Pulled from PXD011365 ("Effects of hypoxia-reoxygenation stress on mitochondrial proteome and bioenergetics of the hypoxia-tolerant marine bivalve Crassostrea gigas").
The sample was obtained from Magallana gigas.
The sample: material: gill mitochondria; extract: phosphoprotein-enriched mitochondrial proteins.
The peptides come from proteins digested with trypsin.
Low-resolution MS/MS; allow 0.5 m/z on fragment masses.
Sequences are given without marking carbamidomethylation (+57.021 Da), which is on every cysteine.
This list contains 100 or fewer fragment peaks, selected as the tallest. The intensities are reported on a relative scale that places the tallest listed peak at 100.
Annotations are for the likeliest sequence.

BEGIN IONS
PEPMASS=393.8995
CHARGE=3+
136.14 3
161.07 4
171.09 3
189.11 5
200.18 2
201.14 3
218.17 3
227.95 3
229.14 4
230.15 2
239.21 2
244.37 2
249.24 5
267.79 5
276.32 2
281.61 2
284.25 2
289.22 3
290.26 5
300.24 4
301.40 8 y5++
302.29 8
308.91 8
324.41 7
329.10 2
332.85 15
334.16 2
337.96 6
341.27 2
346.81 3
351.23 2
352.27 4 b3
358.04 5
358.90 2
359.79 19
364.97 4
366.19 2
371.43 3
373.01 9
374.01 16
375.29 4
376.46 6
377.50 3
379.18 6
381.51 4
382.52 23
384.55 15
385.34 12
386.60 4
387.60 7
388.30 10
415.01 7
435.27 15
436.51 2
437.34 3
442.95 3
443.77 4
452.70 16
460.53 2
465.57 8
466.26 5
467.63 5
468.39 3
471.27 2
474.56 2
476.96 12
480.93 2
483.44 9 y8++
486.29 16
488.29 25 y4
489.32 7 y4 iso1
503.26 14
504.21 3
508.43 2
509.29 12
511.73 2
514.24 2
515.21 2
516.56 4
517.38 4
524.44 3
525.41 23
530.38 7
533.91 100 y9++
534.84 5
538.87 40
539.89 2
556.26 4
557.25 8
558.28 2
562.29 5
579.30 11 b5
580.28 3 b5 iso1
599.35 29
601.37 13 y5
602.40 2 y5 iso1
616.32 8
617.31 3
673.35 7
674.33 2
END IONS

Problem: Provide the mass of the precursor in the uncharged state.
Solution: A neutral mass of 1178.677 Da follows from (m/z − 1.00728) × 3.

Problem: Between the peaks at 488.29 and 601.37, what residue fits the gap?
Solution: A difference of 113.08 is observed; it matches leucine or isoleucine (L/I), residue mass 113.08.

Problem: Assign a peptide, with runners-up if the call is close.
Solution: LTHLNLNNIK
Chance of being right: 99%

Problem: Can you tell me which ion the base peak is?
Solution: It is y9++ at m/z 533.91: the last 9 residues (THLNLNNIK), charge 2+.

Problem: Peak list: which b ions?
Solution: b3 and b5.

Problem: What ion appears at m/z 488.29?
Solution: Peak at m/z 488.29, assigned y4: the last 4 residues (NNIK), charge 1+.